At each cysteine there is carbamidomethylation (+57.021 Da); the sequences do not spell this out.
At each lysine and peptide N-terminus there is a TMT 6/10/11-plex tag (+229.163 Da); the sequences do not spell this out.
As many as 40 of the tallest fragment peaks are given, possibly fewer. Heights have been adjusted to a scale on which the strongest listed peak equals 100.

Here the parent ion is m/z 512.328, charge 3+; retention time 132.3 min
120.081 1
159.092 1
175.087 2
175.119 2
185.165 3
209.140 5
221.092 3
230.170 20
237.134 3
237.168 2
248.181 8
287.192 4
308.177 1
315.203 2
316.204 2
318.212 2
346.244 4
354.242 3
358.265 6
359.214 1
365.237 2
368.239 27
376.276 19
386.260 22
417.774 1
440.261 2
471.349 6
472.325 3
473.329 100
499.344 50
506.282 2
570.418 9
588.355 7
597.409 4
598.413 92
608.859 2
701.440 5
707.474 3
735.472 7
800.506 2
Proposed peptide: GVIVHVIDPK
Match confidence: confident
Modified residues: only the fixed ones; Formula: C66[13C]8H125N15[15N]2O17; Calculated mass: 1533.9648 Da; Bond coverage: 9 of 9; Protein match: Cell migration-inducing and hyaluronan-binding protein (CEMIP, Q8WUJ3); Location: 188-197; Taxon: Homo sapiens; Precursor neutral mass: 1533.962 Da; Residues the ladder does not order: none
Interpreted peaks: y2 at 473.329; b4 at 598.413; b3 at 499.344; b5++ at 368.239; b2 at 386.260; intact tag at 230.170; y1 at 376.276; a4 at 570.418; y3 at 588.355; b5 at 735.472; a2 at 358.265; a3 at 471.349; internal VH-CO at 209.140; y4 at 701.440; b1 at 287.192; internal VH at 237.134; a5 at 707.474; y2++ at 237.168; y5 at 800.506; b6++ at 417.774

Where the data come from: This one is from Homo sapiens. Proteogenomic study of lung adenocarcinoma in never-smokers lacking EGFR and ALK alterations, integrating genome, transcriptome and TMT-based proteome and phosphoproteome of tumors and adjacent normal tissue. Tumors were classified into proliferation, immune, angiogenesis and metabolism subgroups with distinct outcomes. Each run is one high-pH fraction of a TMT 10-plex set mixing several patients' samples. Experimental condition: material: lung tissue; clinical group: never-smoker lung adenocarcinoma without EGFR or ALK alteration; extract: tryptic peptides, high-pH reversed-phase fraction, global proteome; fraction: 15. Proteolysis was carried out with trypsin. The instrument was Q Exactive, and the fragmentation method was HCD.